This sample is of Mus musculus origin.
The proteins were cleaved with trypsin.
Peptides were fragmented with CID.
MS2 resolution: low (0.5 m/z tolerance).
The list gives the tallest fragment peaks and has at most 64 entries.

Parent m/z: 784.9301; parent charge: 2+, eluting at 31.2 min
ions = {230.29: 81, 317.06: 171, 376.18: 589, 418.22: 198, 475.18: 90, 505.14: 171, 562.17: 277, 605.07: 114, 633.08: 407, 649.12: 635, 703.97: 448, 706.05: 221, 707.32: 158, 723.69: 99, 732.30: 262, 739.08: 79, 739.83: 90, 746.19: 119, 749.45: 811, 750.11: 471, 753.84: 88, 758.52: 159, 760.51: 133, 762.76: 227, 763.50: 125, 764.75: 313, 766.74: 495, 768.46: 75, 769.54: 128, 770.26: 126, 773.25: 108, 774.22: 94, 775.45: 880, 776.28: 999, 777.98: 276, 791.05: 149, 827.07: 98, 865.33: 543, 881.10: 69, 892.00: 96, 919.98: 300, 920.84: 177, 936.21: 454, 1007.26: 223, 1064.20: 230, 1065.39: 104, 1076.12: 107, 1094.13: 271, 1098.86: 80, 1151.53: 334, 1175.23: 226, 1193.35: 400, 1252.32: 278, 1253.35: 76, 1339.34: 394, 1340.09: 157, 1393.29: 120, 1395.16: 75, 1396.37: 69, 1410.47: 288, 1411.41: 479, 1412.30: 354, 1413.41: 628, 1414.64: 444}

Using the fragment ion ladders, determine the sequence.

The precursor ion (m/z 784.9301, charge 2+) has a neutral mass of 1567.846 Da.

y series, C-terminal residue first, counted from water plus a proton (19.018):
y1 376.18: +357.16 = K(+229.16)
y2 475.18: +99.00 = V
y3 562.17: +86.99 = S
y4 649.12: +86.95 = S
y5 777.98: +128.86 = E
y6 865.33: +87.35 = S
y7 936.21: +70.88 = A
y8 1064.20: +127.99 = Q
y9 1151.53: +87.33 = S
y10 1252.32: +100.79 = T
Step from the last y ion to MH+: 316.53 = S with the terminal +229.16

b ladder (N-terminus first), start = proton (1.007):
b1 317.06: +316.05 = S with the terminal +229.16
b2 418.22: +101.16 = T
b3 505.14: +86.92 = S
b4 633.08: +127.94 = Q
b5 703.97: +70.89 = A
b6 791.05: +87.08 = S
b7 919.98: +128.93 = E
b8 1007.26: +87.28 = S
b9 1094.13: +86.87 = S
b10 1193.35: +99.22 = V
Last b -> MH+ - H2O (whole peptide): 357.49 = K(+229.16)

The match is [TMT6plex]-STSQASESSVK[TMT6plex] (calculated mass 1567.846 Da).

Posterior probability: 0.99
Ion assignments:
  775.45 parent-H2O++
  649.12 y4
  376.18 y1
  865.33 y6
  936.21 y7
  703.97 b5
  633.08 b4
  1193.35 b10
  1151.53 y9
  919.98 b7
  1252.32 y10
  562.17 y3
  777.98 y5
  1094.13 b9
  1064.20 y8
  1175.23 b10-H2O
  1007.26 b8
  418.22 b2
  920.84 b7 13C
  505.14 b3
  317.06 b1
  791.05 b6
  605.07 a4
  773.25 b6-H2O
  1076.12 b9-H2O
  1065.39 y8 13C
  475.18 y2
  1253.35 y10 13C